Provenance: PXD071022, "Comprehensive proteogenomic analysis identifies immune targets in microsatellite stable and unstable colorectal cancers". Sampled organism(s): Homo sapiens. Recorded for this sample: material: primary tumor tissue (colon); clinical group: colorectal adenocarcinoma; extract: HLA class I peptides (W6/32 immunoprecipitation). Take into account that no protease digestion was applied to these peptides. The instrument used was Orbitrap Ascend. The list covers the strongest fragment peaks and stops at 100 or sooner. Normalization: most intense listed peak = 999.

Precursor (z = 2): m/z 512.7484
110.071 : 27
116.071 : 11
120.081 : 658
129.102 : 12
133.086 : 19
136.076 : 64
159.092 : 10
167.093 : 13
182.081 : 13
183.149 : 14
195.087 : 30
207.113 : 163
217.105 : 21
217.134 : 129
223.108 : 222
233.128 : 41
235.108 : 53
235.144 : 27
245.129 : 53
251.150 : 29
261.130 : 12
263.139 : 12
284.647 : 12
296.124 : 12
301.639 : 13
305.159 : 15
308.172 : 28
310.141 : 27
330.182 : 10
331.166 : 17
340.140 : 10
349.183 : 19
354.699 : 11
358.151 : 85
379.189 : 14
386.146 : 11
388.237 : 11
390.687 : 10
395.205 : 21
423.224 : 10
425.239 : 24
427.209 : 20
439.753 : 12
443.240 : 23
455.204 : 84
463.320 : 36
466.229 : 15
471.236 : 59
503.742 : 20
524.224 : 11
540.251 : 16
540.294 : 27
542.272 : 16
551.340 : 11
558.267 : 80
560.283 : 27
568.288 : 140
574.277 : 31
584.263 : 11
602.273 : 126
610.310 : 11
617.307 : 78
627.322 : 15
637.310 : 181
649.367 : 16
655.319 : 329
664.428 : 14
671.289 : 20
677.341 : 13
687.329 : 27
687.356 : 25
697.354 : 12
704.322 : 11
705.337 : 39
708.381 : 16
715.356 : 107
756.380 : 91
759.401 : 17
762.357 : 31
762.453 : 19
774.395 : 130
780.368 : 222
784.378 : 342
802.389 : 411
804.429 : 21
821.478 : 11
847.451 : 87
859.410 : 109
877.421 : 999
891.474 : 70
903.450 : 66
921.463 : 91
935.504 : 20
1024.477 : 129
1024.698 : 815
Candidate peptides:
#1 FPYGHLSFG | near certain, 99%
Modifications: none
Chemical formula: C51H65N11O12
Monoisotopic mass: 1023.4814 Da
Intensity explained: 67%
Backbone bonds with an ion: 7 of 8
Protein: Macrosialin (CD68, P34810)
Position in protein: 218-226
Precursor neutral mass: 1023.482 Da
Order taken from the database: F8-G9
Assignments:
- 223.108: y2+
- 310.141: y3+
- 423.224: y4+
- 560.283: y5+
- 617.307: y6+
- 780.368: y7+
- 390.687: y7++
- 877.421: y8+
- 245.129: b2+
- 602.273: b5+
- 301.639: b5++
- 715.356: b6+
- 802.389: b7+
- 542.272: y5-H2O+
- 762.357: y7-H2O+
- 859.410: y8-H2O+
- 584.263: b5-H2O+
- 784.378: b7-H2O+
- 466.229: b8-H2O++
- 217.134: a2+
- 574.277: a5+
- 774.395: a7+
- 503.742: p-H2O++
- 167.093: GH-CO internal
- 195.087: GH internal
- 207.113: SF-CO internal
- 235.108: SF internal
- 251.150: HL internal
- 308.172: GHL internal
- 358.151: YGH internal
- 395.205: GHLS internal
- 455.204: PYGH internal
- 471.236: YGHL internal
- 568.288: PYGHL internal
- 655.319: PYGHLS internal
- 110.071: Imm-H
- 120.081: Imm-F
- 136.076: Imm-Y